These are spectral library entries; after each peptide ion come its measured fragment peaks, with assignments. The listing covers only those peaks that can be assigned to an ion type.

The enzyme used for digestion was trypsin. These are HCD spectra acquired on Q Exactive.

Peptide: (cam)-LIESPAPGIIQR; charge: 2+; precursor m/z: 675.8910
256.201|10000 a2
1067.580|7036 y10
143.117|6055 a1
851.509|5991 y8
938.538|3340 y9
284.195|2622 b2
413.238|1871 b3
683.417|1610 y6
175.118|815 y1
1049.573|696 y10-H2O
1180.666|654 y11
416.262|376 y3
754.461|355 y7
Confidence: fairly confident

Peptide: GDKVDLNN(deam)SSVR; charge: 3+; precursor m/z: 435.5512
563.275|10000 y5
448.249|7729 y4
361.217|7310 y3
515.244|6357 b5
175.118|4124 y1
628.326|3896 b6
274.186|2457 y2
677.316|2101 y6
660.291|1692 y6-NH3
400.218|1550 b4
382.208|1382 b4-H2O
201.123|1234 int(DL-CO)
173.055|1223 b2
546.250|1104 y5-NH3
145.060|1070 a2
283.138|1059 b3-H2O
545.263|1000 y5-H2O
175.071|941 int(SS)
497.232|836 b5-H2O
610.313|817 b6-H2O
229.117|750 int(DL)
258.126|690 b5^2
Confidence: confident